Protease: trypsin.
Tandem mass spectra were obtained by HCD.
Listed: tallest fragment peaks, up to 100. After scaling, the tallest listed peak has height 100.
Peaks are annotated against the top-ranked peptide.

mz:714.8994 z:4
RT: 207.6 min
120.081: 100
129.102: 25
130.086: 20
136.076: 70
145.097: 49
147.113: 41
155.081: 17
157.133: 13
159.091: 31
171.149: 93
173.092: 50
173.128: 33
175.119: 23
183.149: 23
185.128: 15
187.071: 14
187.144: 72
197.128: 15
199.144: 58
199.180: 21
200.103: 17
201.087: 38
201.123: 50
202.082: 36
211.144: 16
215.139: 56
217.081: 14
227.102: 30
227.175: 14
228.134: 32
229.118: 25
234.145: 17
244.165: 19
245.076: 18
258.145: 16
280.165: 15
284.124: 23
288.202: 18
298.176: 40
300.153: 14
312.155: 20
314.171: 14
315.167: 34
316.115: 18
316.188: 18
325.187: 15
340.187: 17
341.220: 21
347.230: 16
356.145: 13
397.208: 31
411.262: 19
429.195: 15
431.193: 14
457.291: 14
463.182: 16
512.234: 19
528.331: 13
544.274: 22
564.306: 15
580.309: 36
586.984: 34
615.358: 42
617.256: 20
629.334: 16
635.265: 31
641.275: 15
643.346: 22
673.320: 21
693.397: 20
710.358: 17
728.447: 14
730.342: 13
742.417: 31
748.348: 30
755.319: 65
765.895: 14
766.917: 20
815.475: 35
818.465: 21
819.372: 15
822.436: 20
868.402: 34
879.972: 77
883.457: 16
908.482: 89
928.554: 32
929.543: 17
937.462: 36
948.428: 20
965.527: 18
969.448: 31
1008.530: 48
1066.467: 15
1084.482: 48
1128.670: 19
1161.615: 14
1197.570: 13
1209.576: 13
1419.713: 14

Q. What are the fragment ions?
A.
* 147.113 = y1
* 244.165 = y2
* 457.291 = y4
* 528.331 = y5
* 615.358 = y6
* 728.447 = y7
* 815.475 = y8
* 928.554 = y9
* 1128.670 = y11
* 766.917 = y14²⁺
* 879.972 = y16²⁺
* 586.984 = y16³⁺
* 908.482 = y17²⁺
* 1008.530 = y19²⁺
* 199.144 = b2
* 629.334 = b6
* 742.417 = b7
* 129.102 = y1-H2O
* 130.086 = y1-NH3
* 693.397 = y13-H2O²⁺
* 822.436 = y15-H2O²⁺
* 171.149 = a2
* 258.145 = internal SLG
* 284.124 = internal GPE
* 340.187 = internal PEL
* 356.145 = internal PEE
* 397.208 = internal GPEL
* 431.193 = internal FGPE
* 120.081 = immonium F

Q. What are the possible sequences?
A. VVFGPELVSLGPEEQFTVLSLSAGRPK 90%
Likely also present: SNLIQQWLSQQSDLGVISK (3+, m/z 715.39): b2 202.082, y2 234.145, b3 315.167, y3 347.230, y8 818.465, y11 1161.615